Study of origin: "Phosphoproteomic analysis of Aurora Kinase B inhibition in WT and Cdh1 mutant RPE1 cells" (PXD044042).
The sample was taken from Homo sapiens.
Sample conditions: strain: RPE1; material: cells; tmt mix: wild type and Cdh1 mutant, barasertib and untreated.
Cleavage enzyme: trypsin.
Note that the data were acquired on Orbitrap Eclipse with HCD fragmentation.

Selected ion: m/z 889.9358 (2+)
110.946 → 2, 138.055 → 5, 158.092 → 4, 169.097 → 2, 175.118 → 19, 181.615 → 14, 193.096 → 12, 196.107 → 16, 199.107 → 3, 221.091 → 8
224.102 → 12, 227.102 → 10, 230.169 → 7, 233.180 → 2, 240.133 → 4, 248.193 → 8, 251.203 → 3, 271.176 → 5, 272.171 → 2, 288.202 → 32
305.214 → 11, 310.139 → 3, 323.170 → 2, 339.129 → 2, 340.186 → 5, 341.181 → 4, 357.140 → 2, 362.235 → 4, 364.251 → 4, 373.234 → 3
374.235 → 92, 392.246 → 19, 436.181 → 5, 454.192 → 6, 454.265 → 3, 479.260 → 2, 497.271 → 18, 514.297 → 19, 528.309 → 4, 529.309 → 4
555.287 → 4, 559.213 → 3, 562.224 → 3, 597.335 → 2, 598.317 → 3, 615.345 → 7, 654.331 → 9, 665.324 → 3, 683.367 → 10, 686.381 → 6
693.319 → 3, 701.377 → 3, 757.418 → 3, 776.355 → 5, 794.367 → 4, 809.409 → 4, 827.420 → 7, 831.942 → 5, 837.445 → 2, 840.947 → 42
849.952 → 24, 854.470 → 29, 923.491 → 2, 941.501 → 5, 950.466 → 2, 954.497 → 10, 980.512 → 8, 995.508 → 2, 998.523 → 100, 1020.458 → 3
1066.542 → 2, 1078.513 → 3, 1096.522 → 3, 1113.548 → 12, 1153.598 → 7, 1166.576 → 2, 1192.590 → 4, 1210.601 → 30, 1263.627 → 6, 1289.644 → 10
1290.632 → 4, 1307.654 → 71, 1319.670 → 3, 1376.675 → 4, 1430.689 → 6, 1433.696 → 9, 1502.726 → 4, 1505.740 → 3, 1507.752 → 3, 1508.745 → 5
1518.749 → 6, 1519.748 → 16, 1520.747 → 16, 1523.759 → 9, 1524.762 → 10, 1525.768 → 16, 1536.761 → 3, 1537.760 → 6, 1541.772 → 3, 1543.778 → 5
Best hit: [+304.2071]-S[+79.9663]PPDGSPAATPEIR (0.99)
Molecular formula: C67[13C]7H121N18[15N]2O28P
Theoretical neutral mass: 1777.8572 Da
Mass error: -0.1 ppm
Measured neutral mass: 1777.857 Da
Residues the ladder does not order: P11-E12
Peak identities:
| m/z | ion |
|---|---|
| 158.092 | y1-NH3 |
| 169.097 | int PA |
| 175.118 | y1 |
| 199.107 | int TP |
| 227.102 | int PE |
| 240.133 | int PAA |
| 271.176 | y2-NH3 |
| 288.202 | y2 |
| 305.214 | whole tag |
| 310.139 | int PPD |
| 340.186 | int PEI |
| 341.181 | int PAAT |
| 357.140 | int PDGS |
| 454.192 | int PPDGS |
| 497.271 | y4-NH3 |
| 514.297 | y4 |
| 597.335 | y5-H2O |
| 598.317 | y5-NH3 |
| 615.345 | y5 |
| 654.331 | y13²⁺ |
| 683.367 | b4-H3PO4 |
| 686.381 | y6 |
| 757.418 | y7 |
| 827.420 | b6-H3PO4 |
| 837.445 | y8-NH3 |
| 840.947 | precursor-H3PO4²⁺ |
| 854.470 | y8 |
| 923.491 | y9-H2O |
| 941.501 | y9 |
| 980.512 | y10-H2O |
| 995.508 | b8-H3PO4 |
| 998.523 | y10 |
| 1066.542 | b9-H3PO4 |
| 1096.522 | y11-NH3 |
| 1113.548 | y11 |
| 1192.590 | y12-H2O |
| 1210.601 | y12 |
| 1289.644 | y13-H2O |
| 1290.632 | y13-NH3 |
| 1307.654 | y13 |